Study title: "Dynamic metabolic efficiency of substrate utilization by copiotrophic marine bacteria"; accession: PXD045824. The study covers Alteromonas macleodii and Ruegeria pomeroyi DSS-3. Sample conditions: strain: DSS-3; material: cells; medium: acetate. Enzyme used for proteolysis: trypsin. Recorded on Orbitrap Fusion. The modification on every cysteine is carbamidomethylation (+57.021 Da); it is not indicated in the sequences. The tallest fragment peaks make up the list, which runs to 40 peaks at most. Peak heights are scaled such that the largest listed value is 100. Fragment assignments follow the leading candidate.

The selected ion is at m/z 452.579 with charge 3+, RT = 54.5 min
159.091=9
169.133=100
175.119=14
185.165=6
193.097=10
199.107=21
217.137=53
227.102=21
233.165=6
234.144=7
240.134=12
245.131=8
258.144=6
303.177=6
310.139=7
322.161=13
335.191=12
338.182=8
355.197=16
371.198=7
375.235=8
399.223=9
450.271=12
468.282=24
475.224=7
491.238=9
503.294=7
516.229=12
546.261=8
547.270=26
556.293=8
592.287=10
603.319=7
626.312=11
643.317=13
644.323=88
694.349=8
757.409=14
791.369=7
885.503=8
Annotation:
217.137  a2
234.144  y2
245.131  b2
310.139  PPD internal
335.191  y3
355.197  PEK internal
468.282  PEKL internal
547.270  y5
626.312  y6-H2O
644.323  y6
757.409  y7
885.503  y8
Best match: LMPEKLPPDTSK (prob. 99%)
Modifications: none | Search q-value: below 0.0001 | Observed mass: 1354.715 Da | Residues the ladder does not order: L1-M2, P3-E4, P8-D9, S11-K12